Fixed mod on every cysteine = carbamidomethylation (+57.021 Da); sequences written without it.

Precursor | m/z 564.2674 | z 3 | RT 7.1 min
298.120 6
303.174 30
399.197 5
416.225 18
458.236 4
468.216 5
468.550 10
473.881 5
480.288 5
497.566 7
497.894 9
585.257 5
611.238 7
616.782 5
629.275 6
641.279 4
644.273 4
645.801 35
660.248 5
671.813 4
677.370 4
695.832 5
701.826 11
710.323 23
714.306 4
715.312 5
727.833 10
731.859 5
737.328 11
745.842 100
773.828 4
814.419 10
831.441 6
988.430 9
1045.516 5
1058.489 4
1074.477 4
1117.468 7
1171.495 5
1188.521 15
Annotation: y12 2+ = 745.84 | y10 2+ = 645.80 | y2 = 303.17 | y11 2+ = 710.32 | y6 2+ = 416.23 | y12-NH3 2+ = 737.33 | y6-NH3 = 814.42 | y12 3+ = 497.57 | y6 = 831.44 | y11 3+ = 473.88 | y8-NH3 = 1058.49
Sequence: SLAESQEDKERDQR
Est. probability: 90%
Matched intensity: 59% | Cleavages seen: 5 of 13 | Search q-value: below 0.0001 | Species: Mus musculus | Precursor neutral mass: 1689.780 Da

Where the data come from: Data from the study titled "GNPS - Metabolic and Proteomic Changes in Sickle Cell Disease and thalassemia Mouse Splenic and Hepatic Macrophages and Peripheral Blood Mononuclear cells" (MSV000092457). Sample organism: Mus musculus. The study asks how macrophage metabolism and proteome are reprogrammed in two mouse models of beta-globin disorders: Berkeley sickle cell mice (Berk-ss) and beta-thalassemia mice (Hbbth3/+). Both are compared with background C57BL6/J mice. Spleen macrophages, liver macrophages and peripheral blood mononuclear cells were profiled by metabolomics and proteomics. Sample conditions: material: spleen macrophages; health: beta-thalassemia; genotype: Hbbth3/+ (heterozygous beta1/beta2 globin deletion). Digestion protease: trypsin. The instrument used was timsTOF Pro 2.